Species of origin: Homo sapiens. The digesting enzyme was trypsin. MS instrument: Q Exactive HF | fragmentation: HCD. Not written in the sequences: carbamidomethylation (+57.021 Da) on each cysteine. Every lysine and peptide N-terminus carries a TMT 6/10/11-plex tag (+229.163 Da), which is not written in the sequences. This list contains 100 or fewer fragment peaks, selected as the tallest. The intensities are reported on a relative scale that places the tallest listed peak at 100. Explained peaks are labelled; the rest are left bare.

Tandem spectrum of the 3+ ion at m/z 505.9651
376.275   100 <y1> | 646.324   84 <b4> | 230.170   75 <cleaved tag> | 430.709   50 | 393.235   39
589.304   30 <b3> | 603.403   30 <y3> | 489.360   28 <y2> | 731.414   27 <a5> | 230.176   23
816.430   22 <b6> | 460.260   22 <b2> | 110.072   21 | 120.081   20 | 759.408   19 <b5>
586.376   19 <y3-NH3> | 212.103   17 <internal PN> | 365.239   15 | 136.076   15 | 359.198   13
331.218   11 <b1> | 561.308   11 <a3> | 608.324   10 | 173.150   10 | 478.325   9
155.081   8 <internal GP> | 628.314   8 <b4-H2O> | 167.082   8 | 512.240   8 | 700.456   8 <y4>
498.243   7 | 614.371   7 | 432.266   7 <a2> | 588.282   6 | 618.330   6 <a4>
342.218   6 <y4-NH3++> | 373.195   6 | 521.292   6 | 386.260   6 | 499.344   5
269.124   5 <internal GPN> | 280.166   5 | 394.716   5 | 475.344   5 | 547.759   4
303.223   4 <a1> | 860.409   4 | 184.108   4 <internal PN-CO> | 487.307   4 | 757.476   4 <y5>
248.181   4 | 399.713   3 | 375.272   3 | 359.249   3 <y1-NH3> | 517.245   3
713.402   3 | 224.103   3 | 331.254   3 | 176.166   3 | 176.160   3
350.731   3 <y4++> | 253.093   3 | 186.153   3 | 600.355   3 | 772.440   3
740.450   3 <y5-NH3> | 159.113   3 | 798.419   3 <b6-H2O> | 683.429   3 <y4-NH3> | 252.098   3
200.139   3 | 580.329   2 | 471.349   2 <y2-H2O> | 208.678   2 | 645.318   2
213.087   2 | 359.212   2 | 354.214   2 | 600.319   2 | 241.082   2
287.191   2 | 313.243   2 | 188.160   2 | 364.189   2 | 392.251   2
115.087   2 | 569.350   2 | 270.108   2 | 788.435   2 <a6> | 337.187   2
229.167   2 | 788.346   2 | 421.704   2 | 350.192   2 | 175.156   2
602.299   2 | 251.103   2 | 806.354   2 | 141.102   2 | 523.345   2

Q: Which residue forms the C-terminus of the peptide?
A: Lysine (K)

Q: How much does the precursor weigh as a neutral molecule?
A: Result 1514.873 Da; calc: (m/z − 1.00728) × 3.

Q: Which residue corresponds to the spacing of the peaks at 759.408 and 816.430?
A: The gap is 57.022, which matches glycine (G), residue mass 57.021.

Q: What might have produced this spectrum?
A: {"TEEGLGPNIK": "99%"}

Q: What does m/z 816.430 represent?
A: m/z 816.430 is due to b6, that is, the first 6 residues (TEEGLG), charge 1+.

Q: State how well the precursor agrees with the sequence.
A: We calculate m/z 505.9643, so the error is +1.6 ppm.